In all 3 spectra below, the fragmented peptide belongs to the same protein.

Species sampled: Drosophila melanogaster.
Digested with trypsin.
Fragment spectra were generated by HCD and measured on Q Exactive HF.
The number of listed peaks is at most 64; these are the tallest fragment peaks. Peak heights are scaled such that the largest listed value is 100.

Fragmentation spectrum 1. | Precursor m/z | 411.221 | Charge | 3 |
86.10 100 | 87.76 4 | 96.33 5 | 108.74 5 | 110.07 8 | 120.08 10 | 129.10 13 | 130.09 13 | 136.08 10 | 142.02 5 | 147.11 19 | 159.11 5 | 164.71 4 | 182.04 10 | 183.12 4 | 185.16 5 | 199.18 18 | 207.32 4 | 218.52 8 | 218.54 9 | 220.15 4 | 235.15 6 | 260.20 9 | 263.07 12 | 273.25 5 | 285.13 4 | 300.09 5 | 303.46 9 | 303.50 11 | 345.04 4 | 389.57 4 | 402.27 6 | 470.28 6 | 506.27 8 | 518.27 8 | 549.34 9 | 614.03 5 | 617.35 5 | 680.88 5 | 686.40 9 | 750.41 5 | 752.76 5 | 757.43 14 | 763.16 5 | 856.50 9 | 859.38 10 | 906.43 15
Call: IDM[+15.9949]VAHFAALK
Match probability: 99%
Close rivals: n/a
What each peak is: [(86.10, "imm. L/I"), (110.07, "imm. H"), (120.08, "imm. F"), (129.10, "y(1)-H2O+"), (130.09, "y(1)-NH3+"), (147.11, "y(1)+"), (260.20, "y(2)+"), (263.07, "internal DM[+15.9949]"), (285.13, "internal HF"), (402.27, "y(4)+"), (549.34, "y(5)+"), (686.40, "y(6)+"), (757.43, "y(7)+"), (856.50, "y(8)+")]

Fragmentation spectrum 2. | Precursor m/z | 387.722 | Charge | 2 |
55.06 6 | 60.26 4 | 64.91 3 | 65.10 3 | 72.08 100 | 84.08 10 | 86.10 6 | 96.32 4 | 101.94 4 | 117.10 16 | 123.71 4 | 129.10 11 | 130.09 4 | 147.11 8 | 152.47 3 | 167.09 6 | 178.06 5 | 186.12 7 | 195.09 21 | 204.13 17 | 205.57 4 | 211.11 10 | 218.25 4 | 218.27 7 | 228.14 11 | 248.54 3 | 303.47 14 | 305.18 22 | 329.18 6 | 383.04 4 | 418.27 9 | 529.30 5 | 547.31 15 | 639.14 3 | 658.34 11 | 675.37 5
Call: VQEITGK
Match probability: 99%
Close rivals: n/a
What each peak is: [(72.08, "imm. V"), (84.08, "imm. K-NH3"), (86.10, "imm. L/I"), (129.10, "y(1)-H2O+"), (130.09, "y(1)-NH3+"), (147.11, "y(1)+"), (186.12, "y(2)-H2O+"), (204.13, "y(2)+"), (211.11, "b(2)-NH3+"), (228.14, "b(2)+"), (305.18, "y(3)+"), (329.18, "a(3)+"), (418.27, "y(4)+"), (529.30, "y(5)-H2O+"), (547.31, "y(5)+"), (658.34, "y(6)-NH3+"), (675.37, "y(6)+")]

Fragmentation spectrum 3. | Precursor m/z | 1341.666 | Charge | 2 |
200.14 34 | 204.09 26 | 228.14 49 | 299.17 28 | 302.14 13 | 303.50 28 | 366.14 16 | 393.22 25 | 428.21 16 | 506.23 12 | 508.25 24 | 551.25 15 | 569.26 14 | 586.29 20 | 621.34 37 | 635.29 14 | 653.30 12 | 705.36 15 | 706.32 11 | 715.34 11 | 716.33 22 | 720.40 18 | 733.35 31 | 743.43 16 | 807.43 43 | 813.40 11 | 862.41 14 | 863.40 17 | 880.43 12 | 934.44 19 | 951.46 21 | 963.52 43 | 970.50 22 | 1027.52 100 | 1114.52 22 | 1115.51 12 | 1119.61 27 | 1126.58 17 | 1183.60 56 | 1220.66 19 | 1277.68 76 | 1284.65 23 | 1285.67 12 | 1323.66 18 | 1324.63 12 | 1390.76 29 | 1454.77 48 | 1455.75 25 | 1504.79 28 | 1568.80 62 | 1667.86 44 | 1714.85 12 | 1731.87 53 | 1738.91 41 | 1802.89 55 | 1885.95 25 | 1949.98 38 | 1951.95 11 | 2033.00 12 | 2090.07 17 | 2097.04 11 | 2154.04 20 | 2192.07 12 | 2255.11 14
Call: NIAETGFFAYNLGTGVGYSVLDM[+15.9949]VK
Match probability: 99%
Close rivals: n/a
What each peak is: [(200.14, "a(2)+"), (228.14, "b(2)+"), (299.17, "b(3)+"), (302.14, "internal AET"), (393.22, "y(3)+"), (428.21, "b(4)+"), (508.25, "y(4)+"), (569.26, "b(6)-NH3+"), (586.29, "b(6)+"), (621.34, "y(5)+"), (705.36, "a(7)+"), (715.34, "b(7)-H2O+"), (716.33, "b(7)-NH3+"), (720.40, "y(6)+"), (733.35, "b(7)+"), (743.43, "y(7)-CH4SO+"), (807.43, "y(7)+"), (862.41, "b(8)-H2O+"), (863.40, "b(8)-NH3+"), (880.43, "b(8)+"), (934.44, "b(9)-NH3+"), (951.46, "b(9)+"), (963.52, "y(9)-CH4SO+"), (970.50, "y(8)+"), (1027.52, "y(9)+"), (1114.52, "b(10)+"), (1119.61, "y(11)-CH4SO+"), (1126.58, "y(10)+"), (1183.60, "y(11)+"), (1220.66, "y(12)-CH4SO+"), (1277.68, "y(13)-CH4SO+"), (1284.65, "y(12)+"), (1323.66, "y(13)-H2O+"), (1324.63, "b(12)-NH3+"), (1390.76, "y(14)-CH4SO+"), (1454.77, "y(14)+"), (1568.80, "y(15)+"), (1667.86, "y(16)-CH4SO+"), (1714.85, "y(16)-NH3+"), (1731.87, "y(16)+"), (1738.91, "y(17)-CH4SO+"), (1802.89, "y(17)+"), (1949.98, "y(18)+"), (2090.07, "y(20)-CH4SO+"), (2097.04, "y(19)+"), (2154.04, "y(20)+"), (2255.11, "y(21)+")]

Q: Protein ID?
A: UDP-glucose 4-epimerase (Gale, Q9W0P5).

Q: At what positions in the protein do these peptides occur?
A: VQEITGK (53-59), IDMVAHFAALK (83-93), NIAETGFFAYNLGTGVGYSVLDMVK (261-285).

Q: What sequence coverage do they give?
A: 12% coverage, from 43 of 350 residues.